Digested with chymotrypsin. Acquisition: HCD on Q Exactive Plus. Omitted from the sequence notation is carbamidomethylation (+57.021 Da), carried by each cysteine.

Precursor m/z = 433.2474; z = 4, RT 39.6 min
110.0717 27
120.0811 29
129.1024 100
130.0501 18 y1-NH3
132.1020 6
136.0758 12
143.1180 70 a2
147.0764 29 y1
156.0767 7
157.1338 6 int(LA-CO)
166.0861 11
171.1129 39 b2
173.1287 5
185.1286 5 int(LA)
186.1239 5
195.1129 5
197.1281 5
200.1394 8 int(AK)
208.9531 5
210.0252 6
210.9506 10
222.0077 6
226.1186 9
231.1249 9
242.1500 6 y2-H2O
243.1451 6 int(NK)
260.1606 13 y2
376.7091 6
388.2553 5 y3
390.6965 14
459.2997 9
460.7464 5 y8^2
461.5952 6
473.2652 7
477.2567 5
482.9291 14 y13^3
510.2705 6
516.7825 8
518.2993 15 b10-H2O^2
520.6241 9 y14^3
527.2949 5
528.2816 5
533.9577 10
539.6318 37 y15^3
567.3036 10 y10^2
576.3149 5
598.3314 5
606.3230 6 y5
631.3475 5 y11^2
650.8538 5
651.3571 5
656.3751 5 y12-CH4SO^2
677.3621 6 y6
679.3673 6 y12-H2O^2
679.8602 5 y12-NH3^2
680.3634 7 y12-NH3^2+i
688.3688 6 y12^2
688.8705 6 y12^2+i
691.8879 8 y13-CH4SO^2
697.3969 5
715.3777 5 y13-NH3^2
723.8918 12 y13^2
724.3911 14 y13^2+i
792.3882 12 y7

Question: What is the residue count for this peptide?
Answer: Length: 16 residues.

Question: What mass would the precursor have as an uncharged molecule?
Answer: Applying (m/z − 1.00728) × 4 yields 1728.960 Da.

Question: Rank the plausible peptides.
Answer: LGLANKNVKDAM(+15.99)AKIQ [99%]

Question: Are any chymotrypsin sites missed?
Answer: The missed-cleavage count is 2, with no cut after L1 and L3.

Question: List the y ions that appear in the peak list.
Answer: y1, y2, y3, y5, y6, y7, y8, y10, y11, y12, y13, y14 and y15.

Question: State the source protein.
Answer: Reticulon-4 (RTN4, Q9NQC3), residues 1166 to 1181.